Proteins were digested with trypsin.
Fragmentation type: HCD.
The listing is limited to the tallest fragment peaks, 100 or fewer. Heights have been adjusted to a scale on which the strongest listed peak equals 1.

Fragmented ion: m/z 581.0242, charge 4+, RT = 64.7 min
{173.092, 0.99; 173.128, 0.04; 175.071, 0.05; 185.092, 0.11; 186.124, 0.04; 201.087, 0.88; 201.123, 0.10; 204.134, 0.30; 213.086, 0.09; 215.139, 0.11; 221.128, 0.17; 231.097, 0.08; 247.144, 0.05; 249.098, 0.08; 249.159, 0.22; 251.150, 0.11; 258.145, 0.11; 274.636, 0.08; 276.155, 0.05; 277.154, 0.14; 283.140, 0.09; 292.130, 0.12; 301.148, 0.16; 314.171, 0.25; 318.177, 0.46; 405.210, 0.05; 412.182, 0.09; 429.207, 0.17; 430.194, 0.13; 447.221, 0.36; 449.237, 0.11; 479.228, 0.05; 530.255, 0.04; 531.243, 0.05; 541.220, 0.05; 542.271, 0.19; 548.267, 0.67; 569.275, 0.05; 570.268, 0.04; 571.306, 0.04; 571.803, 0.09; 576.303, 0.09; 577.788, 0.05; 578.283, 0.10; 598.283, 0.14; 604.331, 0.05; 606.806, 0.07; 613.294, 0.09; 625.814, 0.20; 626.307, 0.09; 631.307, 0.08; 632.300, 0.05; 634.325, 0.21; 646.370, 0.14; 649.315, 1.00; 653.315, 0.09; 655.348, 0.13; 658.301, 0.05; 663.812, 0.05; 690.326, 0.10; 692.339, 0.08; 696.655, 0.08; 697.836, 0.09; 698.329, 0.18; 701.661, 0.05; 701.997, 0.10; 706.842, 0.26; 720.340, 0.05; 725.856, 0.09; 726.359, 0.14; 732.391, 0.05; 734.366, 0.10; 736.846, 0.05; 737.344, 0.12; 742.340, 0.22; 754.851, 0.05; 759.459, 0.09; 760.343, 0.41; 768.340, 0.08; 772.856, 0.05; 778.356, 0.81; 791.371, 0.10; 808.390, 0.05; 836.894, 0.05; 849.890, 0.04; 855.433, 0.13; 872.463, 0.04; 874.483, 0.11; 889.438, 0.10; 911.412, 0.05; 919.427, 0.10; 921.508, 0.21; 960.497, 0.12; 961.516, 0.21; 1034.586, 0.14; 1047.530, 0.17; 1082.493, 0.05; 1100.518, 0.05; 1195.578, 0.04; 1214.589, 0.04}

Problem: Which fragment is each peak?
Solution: y2 204.134 | y3 318.177 | y4 447.221 | y5 548.267 | y5++ 274.636 | y6 649.315 | y7 778.356 | b2 201.087 | b3 314.171 | b7 855.433 | b12++ 706.842 | b14++ 836.894 | y2-H2O 186.124 | y3-NH3 301.148 | y4-H2O 429.207 | y4-NH3 430.194 | y5-H2O 530.255 | y5-NH3 531.243 | y6-H2O 631.307 | y7-H2O 760.343 | y15-H2O++ 849.890 | b12-H2O++ 697.836 | b12-NH3++ 698.329 | a2 173.092 | internal-ET-H2O 213.086 | internal-ET 231.097 | internal-LY-CO 249.159 | internal-HL 251.150 | internal-KE 258.145 | internal-LY 277.154 | internal-YQ 292.130 | internal-LYQ 405.210 | internal-LYQH 542.271

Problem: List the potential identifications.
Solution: AELYQHLKEENGMETTENGK
Confidence in the match: very high

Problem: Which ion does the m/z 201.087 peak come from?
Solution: The ion b2 accounts for m/z 201.087: the first 2 residues (AE), charge 1+.

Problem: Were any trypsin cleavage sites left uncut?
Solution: 1, on the C-terminal side of K8.